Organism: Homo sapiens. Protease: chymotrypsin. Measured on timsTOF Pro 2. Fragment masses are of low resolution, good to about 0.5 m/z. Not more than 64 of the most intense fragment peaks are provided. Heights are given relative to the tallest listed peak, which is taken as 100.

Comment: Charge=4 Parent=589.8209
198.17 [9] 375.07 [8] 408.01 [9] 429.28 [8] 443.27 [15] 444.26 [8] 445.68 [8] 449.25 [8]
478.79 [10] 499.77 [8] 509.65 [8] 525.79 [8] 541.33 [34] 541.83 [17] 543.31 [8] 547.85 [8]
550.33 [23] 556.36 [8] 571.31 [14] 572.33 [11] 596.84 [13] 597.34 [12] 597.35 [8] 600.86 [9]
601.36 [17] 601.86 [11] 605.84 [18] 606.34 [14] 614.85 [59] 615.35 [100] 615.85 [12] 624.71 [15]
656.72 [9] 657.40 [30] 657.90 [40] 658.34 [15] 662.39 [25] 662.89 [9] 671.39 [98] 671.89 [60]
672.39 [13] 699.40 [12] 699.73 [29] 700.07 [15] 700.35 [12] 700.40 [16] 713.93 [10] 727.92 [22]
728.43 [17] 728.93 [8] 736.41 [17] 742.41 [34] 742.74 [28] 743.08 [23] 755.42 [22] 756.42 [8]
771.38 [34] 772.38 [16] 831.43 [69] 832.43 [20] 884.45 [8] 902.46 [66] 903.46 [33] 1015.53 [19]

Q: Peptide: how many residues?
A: Peptide length = 22 residues.

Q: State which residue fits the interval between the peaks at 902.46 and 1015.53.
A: The two peaks differ by 113.07; this matches leucine or isoleucine (L/I), residue mass 113.08.

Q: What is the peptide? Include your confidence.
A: KGAGTNEKVLTEIIASRTPEEL, 99%

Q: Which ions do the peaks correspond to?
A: {"y7+": 831.43, "y8+": 902.46, "y9+": 1015.53, "y13++": 736.41, "b9++": 443.27, "b10++": 499.77, "b11++": 550.33, "b12++": 614.85, "b13++": 671.39, "b21+++": 742.41, "y8-H2O+": 884.45, "b11-H2O++": 541.33, "y7+ isotope": 832.43, "y8+ isotope": 903.46}

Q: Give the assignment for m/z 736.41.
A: Ion: y13++. m/z: 736.41. Corresponds to the last 13 residues (LTEIIASRTPEEL), charge 2+.

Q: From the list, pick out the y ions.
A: y7, y8, y9 and y13.

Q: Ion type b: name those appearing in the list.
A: b9, b10, b11, b12, b13 and b21.